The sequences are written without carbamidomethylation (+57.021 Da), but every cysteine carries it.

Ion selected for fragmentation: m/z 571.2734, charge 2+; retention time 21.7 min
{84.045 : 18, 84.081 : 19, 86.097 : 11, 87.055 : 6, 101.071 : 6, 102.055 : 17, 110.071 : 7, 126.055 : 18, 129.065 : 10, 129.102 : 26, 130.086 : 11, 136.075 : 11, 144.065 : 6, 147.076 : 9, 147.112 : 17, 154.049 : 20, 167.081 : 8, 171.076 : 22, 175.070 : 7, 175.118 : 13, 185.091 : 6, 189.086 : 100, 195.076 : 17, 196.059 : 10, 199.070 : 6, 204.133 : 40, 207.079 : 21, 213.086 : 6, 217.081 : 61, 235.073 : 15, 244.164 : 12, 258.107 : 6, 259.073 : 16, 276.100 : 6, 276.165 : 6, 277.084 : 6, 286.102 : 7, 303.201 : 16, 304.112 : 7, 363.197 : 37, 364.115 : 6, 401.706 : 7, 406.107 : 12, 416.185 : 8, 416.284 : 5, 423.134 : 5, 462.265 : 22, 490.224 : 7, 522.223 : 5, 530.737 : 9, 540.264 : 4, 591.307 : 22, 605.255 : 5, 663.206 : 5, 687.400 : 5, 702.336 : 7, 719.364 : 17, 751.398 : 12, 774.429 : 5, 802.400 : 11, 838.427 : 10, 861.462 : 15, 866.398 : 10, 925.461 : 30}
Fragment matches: 147.112 is y(1) | 204.133 is y(2) | 303.201 is y(3) | 416.284 is y(4) | 751.398 is y(7) | 838.427 is y(8) | 925.461 is y(9) | 217.081 is b(2) | 304.112 is b(3) | 129.102 is y(1)-18 | 130.086 is y(1)-17 | 687.400 is y(7)-64 | 774.429 is y(8)-64 | 861.462 is y(9)-64 | 199.070 is b(2)-18 | 286.102 is b(3)-18 | 189.086 is a(2) | 84.045 is imm E-18 | 84.081 is imm K-17 | 86.097 is imm L/I | 102.055 is imm E
Best match: SESSSM(ox)TLVGK
Certainty: almost certain, 99%
Modified residues: oxidation on M6; Formula: C45H80N12O20S; Theoretical neutral mass: 1140.5333 Da; Precursor error: -0.9 ppm; Bonds covered: 7 of 10; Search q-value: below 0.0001; Taxon: Sparus aurata; Measured neutral mass: 1140.532 Da

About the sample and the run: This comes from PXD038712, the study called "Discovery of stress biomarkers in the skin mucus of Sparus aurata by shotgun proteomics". The sample under study is from Sparus aurata. Sample conditions: material: skin mucus; treatment: hypoxia. Digestion was done with trypsin. Analysis was carried out on Q Exactive.